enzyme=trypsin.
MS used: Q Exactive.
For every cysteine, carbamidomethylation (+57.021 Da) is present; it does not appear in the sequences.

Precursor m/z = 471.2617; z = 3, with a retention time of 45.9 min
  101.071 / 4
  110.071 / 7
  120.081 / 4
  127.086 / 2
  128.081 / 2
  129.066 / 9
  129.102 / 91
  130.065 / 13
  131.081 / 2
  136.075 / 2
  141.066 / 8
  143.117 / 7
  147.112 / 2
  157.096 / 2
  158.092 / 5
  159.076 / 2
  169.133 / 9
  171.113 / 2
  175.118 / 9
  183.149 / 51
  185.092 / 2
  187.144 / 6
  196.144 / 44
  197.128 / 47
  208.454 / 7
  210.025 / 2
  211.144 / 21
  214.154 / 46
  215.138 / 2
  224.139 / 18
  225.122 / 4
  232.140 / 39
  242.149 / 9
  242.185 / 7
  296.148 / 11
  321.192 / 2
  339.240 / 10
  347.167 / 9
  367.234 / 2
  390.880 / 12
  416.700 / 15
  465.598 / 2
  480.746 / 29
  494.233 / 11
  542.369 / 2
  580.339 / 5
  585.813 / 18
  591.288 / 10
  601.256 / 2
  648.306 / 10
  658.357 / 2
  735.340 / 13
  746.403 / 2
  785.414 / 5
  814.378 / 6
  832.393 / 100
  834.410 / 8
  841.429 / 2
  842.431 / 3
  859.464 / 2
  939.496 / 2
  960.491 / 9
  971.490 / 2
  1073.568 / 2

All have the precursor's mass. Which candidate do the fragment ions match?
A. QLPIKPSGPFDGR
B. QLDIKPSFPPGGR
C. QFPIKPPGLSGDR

A
Matched ions (b and y): 15 for A, 4 for B and 2 for C.

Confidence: near certain
Fragment matches: [(101.071, "a1+"), (120.081, "immonium F"), (157.096, "internal PS-CO"), (158.092, "y1-NH3+"), (175.118, "y1+"), (183.149, "internal LP-CO"), (185.092, "internal PS"), (211.144, "internal LP"), (214.154, "a2+"), (224.139, "b2-H2O+"), (225.122, "b2-NH3+"), (232.140, "y2+"), (242.149, "b2+"), (242.185, "internal IK"), (296.148, "y5++"), (321.192, "b3-H2O+"), (339.240, "internal PIK"), (347.167, "y3+"), (390.880, "y11+++"), (416.700, "y8++"), (480.746, "y9++"), (494.233, "y4+"), (580.339, "internal PIKPSG"), (585.813, "y11++"), (591.288, "y5+"), (601.256, "internal PSGPFD"), (648.306, "y6+"), (735.340, "y7+"), (814.378, "y8-H2O+"), (832.393, "y8+"), (960.491, "y9+"), (1073.568, "y10+")]